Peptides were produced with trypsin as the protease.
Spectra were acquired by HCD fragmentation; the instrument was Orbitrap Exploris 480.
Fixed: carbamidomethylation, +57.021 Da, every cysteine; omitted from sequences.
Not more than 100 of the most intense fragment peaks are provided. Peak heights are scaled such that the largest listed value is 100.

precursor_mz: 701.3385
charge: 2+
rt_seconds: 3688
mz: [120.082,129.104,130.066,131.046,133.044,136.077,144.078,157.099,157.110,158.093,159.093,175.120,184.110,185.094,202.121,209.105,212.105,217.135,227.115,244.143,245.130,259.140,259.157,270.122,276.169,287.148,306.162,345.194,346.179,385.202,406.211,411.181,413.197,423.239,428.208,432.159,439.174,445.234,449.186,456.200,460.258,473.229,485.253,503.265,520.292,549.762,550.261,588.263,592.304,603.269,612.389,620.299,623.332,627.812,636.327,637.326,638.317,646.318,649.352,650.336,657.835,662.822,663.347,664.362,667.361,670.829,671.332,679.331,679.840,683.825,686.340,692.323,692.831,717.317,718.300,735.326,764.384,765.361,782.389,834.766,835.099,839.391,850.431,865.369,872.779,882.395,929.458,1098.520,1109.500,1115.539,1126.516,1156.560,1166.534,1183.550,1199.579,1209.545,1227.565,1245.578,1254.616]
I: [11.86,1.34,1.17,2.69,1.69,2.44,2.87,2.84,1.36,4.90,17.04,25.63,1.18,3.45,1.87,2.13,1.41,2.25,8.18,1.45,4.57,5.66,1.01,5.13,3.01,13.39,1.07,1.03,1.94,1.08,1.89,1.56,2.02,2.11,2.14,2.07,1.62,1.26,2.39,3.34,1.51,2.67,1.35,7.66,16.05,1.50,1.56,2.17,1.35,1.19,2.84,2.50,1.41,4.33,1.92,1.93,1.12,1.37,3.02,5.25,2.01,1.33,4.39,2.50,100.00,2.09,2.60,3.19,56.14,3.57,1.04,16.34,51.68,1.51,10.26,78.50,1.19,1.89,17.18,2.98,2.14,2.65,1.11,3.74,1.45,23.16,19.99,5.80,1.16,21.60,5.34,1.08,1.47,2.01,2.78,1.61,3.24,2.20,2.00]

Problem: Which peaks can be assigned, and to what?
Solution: 120.082 [imm F]; 131.046 [b1]; 157.110 [y1-18]; 158.093 [y1-17]; 159.093 [imm W]; 175.120 [y1]; 217.135 [int. FP-28]; 245.130 [int. FP]; 259.140 [y2-17]; 270.122 [b2-17]; 276.169 [y2]; 287.148 [b2]; 346.179 [int. PFT]; 406.211 [y3-17]; 423.239 [y3]; 445.234 [a3]; 449.186 [int. WFD]; 456.200 [b3-17]; 473.229 [b3]; 503.265 [y4-17]; 520.292 [y4]; 549.762 [y8-17^2]; 550.261 [y8-17^2 isotope]; 592.304 [a4]; 603.269 [b4-17]; 620.299 [b4]; 627.812 [y9-17^2]; 636.327 [y9^2]; 649.352 [y5-18]; 650.336 [y5-17]; 667.361 [y5]; 692.831 [parent-17^2]; 717.317 [b5-18]; 718.300 [b5-17]; 735.326 [b5]; 764.384 [y6-18]; 765.361 [y6-17]; 782.389 [y6]; 865.369 [b6-17]; 882.395 [b6]; 929.458 [y7]; 1098.520 [y8-17]; 1109.500 [b8-17]; 1115.539 [y8]; 1126.516 [b8]; 1199.579 [a9]; 1227.565 [b9]; 1254.616 [y9-17]

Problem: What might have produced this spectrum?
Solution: [Carbamyl]-SRWFDFPFTR [90%]

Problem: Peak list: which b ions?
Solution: b1, b2, b3, b4, b5, b6, b8 and b9.

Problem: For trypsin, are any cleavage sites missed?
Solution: 1 missed, following R2.